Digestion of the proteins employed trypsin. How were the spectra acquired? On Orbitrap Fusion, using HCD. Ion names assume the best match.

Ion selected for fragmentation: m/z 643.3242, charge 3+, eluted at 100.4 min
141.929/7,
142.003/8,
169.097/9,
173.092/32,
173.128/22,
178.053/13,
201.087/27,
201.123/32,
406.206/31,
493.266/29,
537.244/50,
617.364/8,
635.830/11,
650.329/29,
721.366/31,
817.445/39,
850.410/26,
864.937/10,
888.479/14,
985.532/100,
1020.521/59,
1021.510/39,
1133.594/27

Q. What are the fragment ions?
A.
- 406.206: y4
- 537.244: y5 +M
- 650.329: y6 +L
- 721.366: y7 +A
- 850.410: y8 +E
- 1020.521: y10 +GL
- 1133.594: y11 +L
- 635.830: y12²⁺ +H
- 201.087: b2 +AE
- 173.092: a2
- 173.128: internal-SL-CO
- 201.123: internal-SL

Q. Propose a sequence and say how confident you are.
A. AESLEQHLGLEALMSSGR (0.99)